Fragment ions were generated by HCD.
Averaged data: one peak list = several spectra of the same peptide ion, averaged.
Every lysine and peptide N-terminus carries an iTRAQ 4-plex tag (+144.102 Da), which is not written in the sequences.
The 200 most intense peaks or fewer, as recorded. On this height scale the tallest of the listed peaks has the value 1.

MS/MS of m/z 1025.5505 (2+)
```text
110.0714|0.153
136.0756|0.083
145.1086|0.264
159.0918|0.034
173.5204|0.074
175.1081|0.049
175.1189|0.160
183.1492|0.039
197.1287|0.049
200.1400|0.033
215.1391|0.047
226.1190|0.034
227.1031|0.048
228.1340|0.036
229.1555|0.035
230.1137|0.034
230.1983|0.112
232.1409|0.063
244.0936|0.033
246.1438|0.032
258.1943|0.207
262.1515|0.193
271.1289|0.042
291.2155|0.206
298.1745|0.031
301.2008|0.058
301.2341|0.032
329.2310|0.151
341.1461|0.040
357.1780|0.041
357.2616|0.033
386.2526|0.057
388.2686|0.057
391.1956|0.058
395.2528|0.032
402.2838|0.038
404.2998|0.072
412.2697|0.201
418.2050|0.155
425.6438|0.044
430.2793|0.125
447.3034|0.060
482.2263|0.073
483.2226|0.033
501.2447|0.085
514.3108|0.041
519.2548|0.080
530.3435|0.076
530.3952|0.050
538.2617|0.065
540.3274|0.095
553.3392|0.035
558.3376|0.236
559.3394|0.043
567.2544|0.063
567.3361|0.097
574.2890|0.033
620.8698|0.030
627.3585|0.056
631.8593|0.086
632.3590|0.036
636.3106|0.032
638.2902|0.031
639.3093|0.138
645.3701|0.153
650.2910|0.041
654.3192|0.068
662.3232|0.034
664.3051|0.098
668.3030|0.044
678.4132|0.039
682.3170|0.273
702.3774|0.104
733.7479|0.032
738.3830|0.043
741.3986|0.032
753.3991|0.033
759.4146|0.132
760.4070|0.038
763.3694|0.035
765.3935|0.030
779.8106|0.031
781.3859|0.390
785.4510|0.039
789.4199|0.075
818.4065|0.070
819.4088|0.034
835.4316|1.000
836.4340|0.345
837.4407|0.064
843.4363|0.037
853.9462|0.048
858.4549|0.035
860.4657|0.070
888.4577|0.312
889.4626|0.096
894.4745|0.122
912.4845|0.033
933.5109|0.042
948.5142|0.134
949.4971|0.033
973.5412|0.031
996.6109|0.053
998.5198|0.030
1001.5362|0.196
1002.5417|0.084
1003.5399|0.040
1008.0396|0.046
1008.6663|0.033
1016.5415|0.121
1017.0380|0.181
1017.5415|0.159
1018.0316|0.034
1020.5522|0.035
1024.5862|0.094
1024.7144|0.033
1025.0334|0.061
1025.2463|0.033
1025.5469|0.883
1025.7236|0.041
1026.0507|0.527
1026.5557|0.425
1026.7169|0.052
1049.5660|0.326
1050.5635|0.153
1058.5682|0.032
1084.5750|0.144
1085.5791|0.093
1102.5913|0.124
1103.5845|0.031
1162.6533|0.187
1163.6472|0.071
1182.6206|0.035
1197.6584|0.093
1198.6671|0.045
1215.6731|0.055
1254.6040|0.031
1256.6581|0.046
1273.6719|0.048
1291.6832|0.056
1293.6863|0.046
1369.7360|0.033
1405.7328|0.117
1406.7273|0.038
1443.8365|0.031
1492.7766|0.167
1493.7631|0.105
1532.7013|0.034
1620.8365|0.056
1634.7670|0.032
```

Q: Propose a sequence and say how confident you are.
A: LATQSNEITIPVTFESR - secure

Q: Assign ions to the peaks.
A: 145.1086 is whole tag, 175.1189 is y1, 197.1287 is int PV, 215.1391 is int IT, 230.1137 is int TQ, 230.1983 is a1, 244.0936 is int NE, 258.1943 is b1, 262.1515 is y2, 298.1745 is int PVT, 301.2341 is a2, 329.2310 is b2, 357.1780 is int NEI, 391.1956 is y3, 402.2838 is a3, 412.2697 is b3-H2O, 430.2793 is b3, 530.3435 is a4, 538.2617 is y4, 540.3274 is b4-H2O, 558.3376 is b4, 559.3394 is b4 isotope, 574.2890 is int PVTFE, 627.3585 is b5-H2O, 639.3093 is y5, 645.3701 is b5, 738.3830 is y6, 741.3986 is b6-H2O, 759.4146 is b6, 760.4070 is b6 isotope, 818.4065 is y7-NH3, 819.4088 is y7-NH3 isotope, 835.4316 is y7, 836.4340 is y7 isotope, 837.4407 is y7 2nd isotope, 860.4657 is a7, 888.4577 is b7, 889.4626 is b7 isotope, 948.5142 is y8, 973.5412 is a8, 1001.5362 is b8, 1002.5417 is b8 isotope, 1003.5399 is b8 2nd isotope, 1016.5415 is precursor-H2O++, 1017.0380 is precursor-NH3++, 1017.5415 is precursor-NH3++ isotope, 1018.0316 is precursor-NH3++ 2nd isotope, 1025.5469 is precursor++, 1026.0507 is precursor++ isotope, 1026.5557 is precursor++ 2nd isotope, 1049.5660 is y9, 1050.5635 is y9 isotope, 1084.5750 is b9-H2O, 1085.5791 is b9-H2O isotope, 1102.5913 is b9, 1103.5845 is b9 isotope, 1162.6533 is y10, 1163.6472 is y10 isotope, 1197.6584 is b10-H2O, 1198.6671 is b10-H2O isotope, 1215.6731 is b10, 1273.6719 is y11-H2O, 1291.6832 is y11, 1405.7328 is y12, 1406.7273 is y12 isotope, 1492.7766 is y13, 1493.7631 is y13 isotope, 1620.8365 is y14

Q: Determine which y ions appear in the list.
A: y1, y2, y3, y4, y5, y6, y7, y8, y9, y10, y11, y12, y13 and y14.

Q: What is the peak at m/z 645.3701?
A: m/z 645.3701 = b5; the first 5 residues (LATQS), charge 1+.

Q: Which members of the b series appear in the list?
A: b1, b2, b3, b4, b5, b6, b7, b8, b9 and b10.